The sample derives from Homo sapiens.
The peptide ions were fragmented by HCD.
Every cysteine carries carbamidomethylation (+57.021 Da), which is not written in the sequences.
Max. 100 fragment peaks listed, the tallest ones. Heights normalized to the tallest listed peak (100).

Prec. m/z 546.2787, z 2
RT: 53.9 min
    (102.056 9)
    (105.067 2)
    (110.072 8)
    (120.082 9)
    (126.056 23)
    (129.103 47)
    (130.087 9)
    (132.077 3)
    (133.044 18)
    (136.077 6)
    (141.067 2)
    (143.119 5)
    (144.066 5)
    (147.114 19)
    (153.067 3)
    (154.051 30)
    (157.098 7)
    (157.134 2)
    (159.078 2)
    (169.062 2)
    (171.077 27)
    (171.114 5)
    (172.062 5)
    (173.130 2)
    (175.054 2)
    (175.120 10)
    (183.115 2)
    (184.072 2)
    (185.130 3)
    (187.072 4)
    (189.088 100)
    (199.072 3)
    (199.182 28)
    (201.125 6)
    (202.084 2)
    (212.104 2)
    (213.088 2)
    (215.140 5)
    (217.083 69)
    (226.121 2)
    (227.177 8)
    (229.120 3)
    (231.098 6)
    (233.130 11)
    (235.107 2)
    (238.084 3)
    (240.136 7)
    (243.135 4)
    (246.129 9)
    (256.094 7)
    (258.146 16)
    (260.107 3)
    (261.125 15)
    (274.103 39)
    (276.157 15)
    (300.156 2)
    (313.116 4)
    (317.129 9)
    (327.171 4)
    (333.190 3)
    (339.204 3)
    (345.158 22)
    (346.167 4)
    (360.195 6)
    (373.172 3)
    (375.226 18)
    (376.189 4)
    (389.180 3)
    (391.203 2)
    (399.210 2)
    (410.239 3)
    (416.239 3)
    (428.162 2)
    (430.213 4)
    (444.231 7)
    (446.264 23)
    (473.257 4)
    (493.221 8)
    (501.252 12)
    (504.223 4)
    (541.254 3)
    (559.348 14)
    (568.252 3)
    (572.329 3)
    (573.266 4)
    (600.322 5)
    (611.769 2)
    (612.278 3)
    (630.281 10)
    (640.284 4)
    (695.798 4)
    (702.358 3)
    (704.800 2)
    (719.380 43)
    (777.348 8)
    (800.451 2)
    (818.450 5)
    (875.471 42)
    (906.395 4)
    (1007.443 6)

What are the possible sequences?
#1 SEGVCLAVEK	almost certain

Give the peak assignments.
102.056 = imm. E, 129.103 = y1-H2O, 130.087 = y1-NH3, 133.044 = imm. C(cam), 143.119 = int. AV-CO, 147.114 = y1, 157.098 = int. GV, 157.134 = int. LA-CO, 159.078 = int. EG-CO, 169.062 = int. EG-H2O, 171.114 = int. AV, 185.130 = int. LA, 187.072 = int. EG, 189.088 = a2, 199.072 = b2-H2O, 201.125 = int. VE-CO, 217.083 = b2, 229.120 = int. VE, 256.094 = b3-H2O, 258.146 = y2-H2O, 260.107 = int. VC, 274.103 = b3, 276.157 = y2, 300.156 = int. AVE, 317.129 = int. GVC, 345.158 = int. CLA, 360.195 = y6^2+, 373.172 = b4, 375.226 = y3, 430.213 = int. GVCL, 444.231 = int. VCLA, 446.264 = y4, 559.348 = y5, 702.358 = y6-NH3, 719.380 = y6, 818.450 = y7, 875.471 = y8
Probably mixed in: ILEGSGATEFHCSAR (3+, m/z 545.60): 175.120 = y1, 227.177 = b2, 333.190 = y3, 493.221 = y4, 630.281 = y5, 777.348 = y6, 906.395 = y7, 1007.443 = y8